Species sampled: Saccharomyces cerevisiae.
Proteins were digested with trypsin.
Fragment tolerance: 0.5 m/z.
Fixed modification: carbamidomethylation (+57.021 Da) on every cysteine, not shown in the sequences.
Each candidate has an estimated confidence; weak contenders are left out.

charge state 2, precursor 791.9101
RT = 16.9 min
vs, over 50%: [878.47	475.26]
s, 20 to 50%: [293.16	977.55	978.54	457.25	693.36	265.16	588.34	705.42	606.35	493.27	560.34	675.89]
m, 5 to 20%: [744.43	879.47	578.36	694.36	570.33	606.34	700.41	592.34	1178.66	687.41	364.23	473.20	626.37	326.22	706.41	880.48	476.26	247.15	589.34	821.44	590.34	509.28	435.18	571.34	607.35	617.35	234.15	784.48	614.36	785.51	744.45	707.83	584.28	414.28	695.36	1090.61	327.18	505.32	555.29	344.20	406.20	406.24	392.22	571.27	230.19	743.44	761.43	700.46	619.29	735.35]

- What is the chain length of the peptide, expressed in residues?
  14 residues long.

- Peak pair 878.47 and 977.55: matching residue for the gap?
  The interval measures 99.08 and matches valine (V), residue mass 99.07.

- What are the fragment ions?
    234.15 y2
  509.28 y4
  693.36 y6
  821.44 y7
  878.47 y8
  977.55 y9
  1090.61 y10
  293.16 b2
  406.20 b3
  493.27 b4
  606.35 b5
  705.42 b6
  344.20 y3-H2O
  475.26 b4-H2O
  588.34 b5-H2O
  687.41 b6-H2O
  744.43 b7-H2O
  265.16 a2
  578.36 a5
  476.26 b4-H2O 13C
  589.34 b5-H2O 13C
  607.35 b5 13C
  694.36 y6 13C
  706.41 b6 13C
  879.47 y8 13C

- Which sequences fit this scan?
  EYISIVGKPSFQSQ (high)

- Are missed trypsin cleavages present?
  No site was missed.

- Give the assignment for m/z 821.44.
  Assignment for m/z 821.44: y7, i.e. the last 7 residues (KPSFQSQ), charge 1+.